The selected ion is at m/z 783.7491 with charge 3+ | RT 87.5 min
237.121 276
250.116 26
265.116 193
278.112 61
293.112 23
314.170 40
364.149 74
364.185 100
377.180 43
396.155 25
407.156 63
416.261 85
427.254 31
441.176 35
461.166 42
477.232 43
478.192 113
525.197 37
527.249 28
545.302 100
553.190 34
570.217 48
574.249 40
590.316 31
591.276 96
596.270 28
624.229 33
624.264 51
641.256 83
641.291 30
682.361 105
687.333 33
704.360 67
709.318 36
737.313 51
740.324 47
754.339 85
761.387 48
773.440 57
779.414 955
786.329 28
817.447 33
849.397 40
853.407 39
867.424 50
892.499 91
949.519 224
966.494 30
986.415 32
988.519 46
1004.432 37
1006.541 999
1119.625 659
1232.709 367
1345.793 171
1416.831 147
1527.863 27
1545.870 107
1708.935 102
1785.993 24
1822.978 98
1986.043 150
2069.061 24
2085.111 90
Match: TYVYNYEALLLGGLPHEGLAR
P(correct): 0.99
Modifications: none
Elemental formula: C109H165N27O31
Intensity explained: 84%
Precursor neutral mass: 2348.225 Da
Residues whose order the peaks leave open: T1-Y2, G18-R21
What each peak is: 416.261 [y4], 545.302 [y5], 682.361 [y6], 779.414 [y7], 892.499 [y8], 949.519 [y9], 1006.541 [y10], 1119.625 [y11], 1232.709 [y12], 1345.793 [y13], 1416.831 [y14], 1545.870 [y15], 773.440 [y15(2+)], 1708.935 [y16], 1822.978 [y17], 1986.043 [y18], 2085.111 [y19], 265.116 [b2], 364.185 [b3], 527.249 [b4], 641.291 [b5], 1004.432 [b8], 1527.863 [y15-18], 624.264 [b5-17], 986.415 [b8-18], 237.121 [a2], 250.116 [internal-YN-28], 278.112 [internal-YN], 293.112 [internal-YE], 314.170 [internal-EAL], 364.149 [internal-YEA], 377.180 [internal-VYN], 407.156 [internal-NYE], 427.254 [internal-EALL], 441.176 [internal-YNY], 477.232 [internal-YEAL], 478.192 [internal-NYEA], 570.217 [internal-YNYE]

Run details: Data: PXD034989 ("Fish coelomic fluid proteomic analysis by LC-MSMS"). Cleavage enzyme: trypsin. Run on timsTOF Pro.